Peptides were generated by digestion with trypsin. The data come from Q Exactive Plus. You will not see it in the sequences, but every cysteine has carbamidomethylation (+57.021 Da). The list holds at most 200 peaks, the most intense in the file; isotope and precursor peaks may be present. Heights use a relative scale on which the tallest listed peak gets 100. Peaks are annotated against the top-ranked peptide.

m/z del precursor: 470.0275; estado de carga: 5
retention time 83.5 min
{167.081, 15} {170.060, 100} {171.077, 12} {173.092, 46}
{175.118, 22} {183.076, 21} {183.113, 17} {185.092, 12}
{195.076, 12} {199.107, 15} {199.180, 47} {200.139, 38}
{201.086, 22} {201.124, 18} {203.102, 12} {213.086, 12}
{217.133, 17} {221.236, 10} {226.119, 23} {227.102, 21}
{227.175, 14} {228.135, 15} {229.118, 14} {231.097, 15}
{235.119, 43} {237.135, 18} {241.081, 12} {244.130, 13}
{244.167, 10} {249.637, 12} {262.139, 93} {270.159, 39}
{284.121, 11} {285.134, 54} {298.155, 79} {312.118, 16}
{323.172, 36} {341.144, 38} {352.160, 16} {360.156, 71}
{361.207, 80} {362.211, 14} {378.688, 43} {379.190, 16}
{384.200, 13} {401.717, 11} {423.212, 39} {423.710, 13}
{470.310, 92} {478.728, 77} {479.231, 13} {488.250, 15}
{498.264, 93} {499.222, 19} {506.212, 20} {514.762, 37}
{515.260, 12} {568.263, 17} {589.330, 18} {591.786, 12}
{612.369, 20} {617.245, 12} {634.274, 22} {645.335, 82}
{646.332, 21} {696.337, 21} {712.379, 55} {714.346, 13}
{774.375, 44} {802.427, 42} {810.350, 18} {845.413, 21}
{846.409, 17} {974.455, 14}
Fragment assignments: int(EA-CO) at 173.09, int(EA-H2O) at 183.08, int(DP-CO) at 185.09, int(PE-CO) at 199.11, int(EA) at 201.09, int(TE-CO) at 203.10, int(DP) at 213.09, int(PE) at 227.10, int(TE) at 231.10, int(HV) at 237.14, y2-H2O at 244.13, y4++ at 249.64, y2 at 262.14, int(FH) at 285.13, b2-NH3 at 298.16, y5++ at 323.17, int(PEN) at 341.14, int(HVD) at 352.16, int(PFD) at 360.16, y3 at 361.21, y3 13C at 362.21, y6-H2O++ at 378.69, y6-H2O++ 13C at 379.19, int(FHV) at 384.20, b6++ at 401.72, y7++ at 423.21, y7++ 13C at 423.71, y8-H2O++ at 478.73, y8-H2O++ 13C at 479.23, int(KPFD) at 488.25, y4 at 498.26, b8++ at 514.76, b8++ 13C at 515.26, y5 at 645.34, y5 13C at 646.33, y6 at 774.38, b6 at 802.43, y7 at 845.41, y7 13C at 846.41, y8 at 974.46
Candidate sequences:
1. WKKPFDPENTEEAEFHVDK	very strong
Precursor mass error: +2.0 ppm | Share of listed intensity explained: 61% | Bond coverage: 9 of 18 | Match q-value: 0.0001 | Precursor neutral mass: 2345.101 Da | Order not fixed by the main ion series: W1-D6, P7-E8, N9-E11, D18-K19